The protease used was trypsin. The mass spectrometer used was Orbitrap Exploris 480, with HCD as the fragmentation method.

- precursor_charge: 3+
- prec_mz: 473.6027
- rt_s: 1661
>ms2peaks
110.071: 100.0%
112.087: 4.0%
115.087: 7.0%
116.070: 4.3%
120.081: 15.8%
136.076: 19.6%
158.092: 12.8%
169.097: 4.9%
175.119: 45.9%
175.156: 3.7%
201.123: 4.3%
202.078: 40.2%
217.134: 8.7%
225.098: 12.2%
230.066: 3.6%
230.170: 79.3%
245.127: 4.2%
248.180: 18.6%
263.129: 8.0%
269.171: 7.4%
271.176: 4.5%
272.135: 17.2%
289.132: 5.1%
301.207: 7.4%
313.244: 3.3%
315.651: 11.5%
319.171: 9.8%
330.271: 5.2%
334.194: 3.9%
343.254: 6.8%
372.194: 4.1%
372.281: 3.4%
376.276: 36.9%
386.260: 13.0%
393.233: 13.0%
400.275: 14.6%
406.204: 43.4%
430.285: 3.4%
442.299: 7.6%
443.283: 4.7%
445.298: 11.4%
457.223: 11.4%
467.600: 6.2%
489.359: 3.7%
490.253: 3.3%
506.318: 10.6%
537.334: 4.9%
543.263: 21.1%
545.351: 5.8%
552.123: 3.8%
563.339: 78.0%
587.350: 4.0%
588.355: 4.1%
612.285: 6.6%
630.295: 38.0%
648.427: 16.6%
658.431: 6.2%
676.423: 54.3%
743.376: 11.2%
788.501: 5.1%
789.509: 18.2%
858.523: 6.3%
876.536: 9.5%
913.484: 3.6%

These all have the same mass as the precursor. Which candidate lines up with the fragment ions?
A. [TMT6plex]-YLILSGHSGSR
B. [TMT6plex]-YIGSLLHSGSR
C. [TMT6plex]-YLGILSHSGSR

Chosen: C ([TMT6plex]-YLGILSHSGSR).

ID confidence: 99%
Explained peaks: Imm-H at 110.071 | Imm-R-NH3 at 112.087 | Imm-Y at 136.076 | y1-NH3 at 158.092 | y1 at 175.119 | LS internal at 201.123 | SH internal at 225.098 | tag ion at 230.170 | y2-NH3 at 245.127 | y5-H2O²⁺ at 263.129 | y5²⁺ at 272.135 | y6²⁺ at 315.651 | y3 at 319.171 | y7²⁺ at 372.194 | b1 at 393.233 | y4 at 406.204 | p-H2O³⁺ at 467.600 | b2 at 506.318 | y5 at 543.263 | b3 at 563.339 | y6-H2O at 612.285 | y6 at 630.295 | a4 at 648.427 | b4 at 676.423 | y7 at 743.376 | b5 at 789.509 | b6-H2O at 858.523 | b6 at 876.536 | y9 at 913.484